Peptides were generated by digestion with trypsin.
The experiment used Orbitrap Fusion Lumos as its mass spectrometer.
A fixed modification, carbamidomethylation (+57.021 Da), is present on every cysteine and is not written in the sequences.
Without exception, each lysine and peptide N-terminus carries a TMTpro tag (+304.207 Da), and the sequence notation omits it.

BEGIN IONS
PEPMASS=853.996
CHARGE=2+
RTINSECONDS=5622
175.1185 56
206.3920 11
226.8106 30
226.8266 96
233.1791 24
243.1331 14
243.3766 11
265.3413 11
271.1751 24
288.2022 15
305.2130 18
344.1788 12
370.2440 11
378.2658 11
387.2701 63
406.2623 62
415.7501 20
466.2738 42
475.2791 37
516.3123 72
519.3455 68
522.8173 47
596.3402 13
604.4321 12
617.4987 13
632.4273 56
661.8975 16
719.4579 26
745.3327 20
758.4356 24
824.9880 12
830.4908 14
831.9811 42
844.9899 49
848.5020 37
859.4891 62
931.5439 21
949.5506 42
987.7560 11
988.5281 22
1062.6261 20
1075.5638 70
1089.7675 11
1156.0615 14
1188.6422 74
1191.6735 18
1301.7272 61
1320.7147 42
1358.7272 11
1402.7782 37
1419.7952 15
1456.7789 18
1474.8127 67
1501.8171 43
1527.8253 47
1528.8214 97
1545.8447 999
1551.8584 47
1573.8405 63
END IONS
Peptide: TLLSETLEEVLR
Assignment confidence: 99%
Monoisotopic mass: 1705.9787 Da
Observed mass: 1705.977 Da
Specificity: one end was not made by the enzyme
Order not shown by the fragments: none
Peak labels: 175.1185 [y1]; 288.2022 [y2]; 387.2701 [y3]; 516.3123 [y4]; 758.4356 [y6]; 859.4891 [y7]; 988.5281 [y8]; 1075.5638 [y9]; 1188.6422 [y10]; 1301.7272 [y11]; 406.2623 [b1]; 519.3455 [b2]; 632.4273 [b3]; 719.4579 [b4]; 848.5020 [b5]; 949.5506 [b6]; 1062.6261 [b7]; 1191.6735 [b8]; 1320.7147 [b9]; 1419.7952 [b10]; 271.1751 [y2-NH3]; 370.2440 [y3-NH3]; 830.4908 [b5-H2O]; 931.5439 [b6-H2O]; 378.2658 [a1]; 604.4321 [a3]; 844.9899 [precursor-H2O 2+]; 344.1788 [internal-ETL]; 305.2130 [cleaved tag]